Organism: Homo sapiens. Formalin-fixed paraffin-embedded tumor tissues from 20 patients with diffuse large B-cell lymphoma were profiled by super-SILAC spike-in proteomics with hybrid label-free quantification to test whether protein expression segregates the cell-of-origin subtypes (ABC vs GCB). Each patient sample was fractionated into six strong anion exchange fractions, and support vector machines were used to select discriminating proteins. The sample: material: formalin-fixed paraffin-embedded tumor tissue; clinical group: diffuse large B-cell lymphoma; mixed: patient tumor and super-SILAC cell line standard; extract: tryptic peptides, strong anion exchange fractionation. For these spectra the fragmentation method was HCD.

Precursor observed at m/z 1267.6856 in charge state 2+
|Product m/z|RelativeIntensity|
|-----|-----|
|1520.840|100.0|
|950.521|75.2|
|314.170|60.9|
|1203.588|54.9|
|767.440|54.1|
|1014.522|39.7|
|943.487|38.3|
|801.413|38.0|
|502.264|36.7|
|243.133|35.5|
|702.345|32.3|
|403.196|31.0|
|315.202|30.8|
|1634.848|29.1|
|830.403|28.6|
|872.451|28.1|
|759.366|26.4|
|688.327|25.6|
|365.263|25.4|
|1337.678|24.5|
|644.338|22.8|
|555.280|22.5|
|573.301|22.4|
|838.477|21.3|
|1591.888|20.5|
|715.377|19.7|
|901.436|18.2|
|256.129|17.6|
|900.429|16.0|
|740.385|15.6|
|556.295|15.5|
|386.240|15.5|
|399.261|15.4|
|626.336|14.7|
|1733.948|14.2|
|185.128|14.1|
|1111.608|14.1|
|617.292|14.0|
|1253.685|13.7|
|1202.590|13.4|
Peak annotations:
315.202 y3 +PAK
386.240 y4 +A
767.440 y9
838.477 y10 +A
1111.608 y13 +TTA
1253.685 y15 +AA
1520.840 y18 +PVA
1591.888 y19 +A
1733.948 y21 +AA
185.128 b2 +LA
555.280 b6
702.345 b7 +F
801.413 b8 +V
872.451 b9 +A
943.487 b10 +A
1014.522 b11 +A
256.129 int(PSA)
403.196 int(PSAF)
502.264 int(PSAFV)
573.301 int(PSAFVA)
Top candidate: LADPSAFVAAAPVAAATTAAPAAAAAPAK
Assignment confidence: 0.90
Other contenders: nothing close
Modifications: none
Monoisotopic mass: 2533.3540 Da
Error: +1.0 ppm
Explained intensity: 52%
Cleavages seen: 13 of 28
Source protein: Large ribosomal subunit protein uL10 (RPLP0, P05388)
Stretches of unproven order: L1-A2, D3-A6, P12-A14, T17-A19, P21-A25, P27-K29